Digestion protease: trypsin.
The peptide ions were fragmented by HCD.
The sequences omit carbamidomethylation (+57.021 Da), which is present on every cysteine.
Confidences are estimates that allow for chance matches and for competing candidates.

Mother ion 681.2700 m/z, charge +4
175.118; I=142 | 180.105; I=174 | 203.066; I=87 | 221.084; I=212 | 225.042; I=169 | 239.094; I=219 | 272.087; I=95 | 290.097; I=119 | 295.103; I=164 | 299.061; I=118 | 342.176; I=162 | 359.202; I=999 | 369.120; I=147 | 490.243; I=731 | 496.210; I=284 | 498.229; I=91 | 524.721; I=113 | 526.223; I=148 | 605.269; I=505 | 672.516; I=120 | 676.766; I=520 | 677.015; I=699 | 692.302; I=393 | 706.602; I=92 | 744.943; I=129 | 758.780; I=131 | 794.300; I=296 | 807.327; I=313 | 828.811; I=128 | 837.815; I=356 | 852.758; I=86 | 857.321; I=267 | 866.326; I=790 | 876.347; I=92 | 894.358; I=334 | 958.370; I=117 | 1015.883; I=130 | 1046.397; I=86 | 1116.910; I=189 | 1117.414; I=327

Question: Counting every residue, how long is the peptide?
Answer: Number of residues: 27.

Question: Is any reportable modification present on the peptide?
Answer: Reportable modification: yes; oxidation on M14.

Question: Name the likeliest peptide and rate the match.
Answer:
1. SSDVHSSGSSDAHM[+15.9949]DASGPSDSDMPSR (confidence 0.99)

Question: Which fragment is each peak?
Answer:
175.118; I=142 y1 | 180.105; I=174 y3^2 | 203.066; I=87 int SD | 221.084; I=212 unassigned | 225.042; I=169 unassigned | 239.094; I=219 unassigned | 272.087; I=95 b3-H2O | 290.097; I=119 b3 | 295.103; I=164 unassigned | 299.061; I=118 unassigned | 342.176; I=162 y3-NH3 | 359.202; I=999 y3 | 369.120; I=147 unassigned | 490.243; I=731 y4 | 496.210; I=284 y9^2 | 498.229; I=91 a5 | 524.721; I=113 y10^2 | 526.223; I=148 b5 | 605.269; I=505 y5 | 672.516; I=120 unassigned | 676.766; I=520 precursor-H2O^4 | 677.015; I=699 precursor-NH3^4 | 692.302; I=393 y6 | 706.602; I=92 b22^3 | 744.943; I=129 b23^3 | 758.780; I=131 b15^2 | 794.300; I=296 b16^2 | 807.327; I=313 y7 | 828.811; I=128 b17-H2O^2 | 837.815; I=356 b17^2 | 852.758; I=86 unassigned | 857.321; I=267 b18-H2O^2 | 866.326; I=790 b18^2 | 876.347; I=92 y8-H2O | 894.358; I=334 y8 | 958.370; I=117 b20^2 | 1015.883; I=130 b21^2 | 1046.397; I=86 b11 | 1116.910; I=189 b23^2 | 1117.414; I=327 b23^2 isotope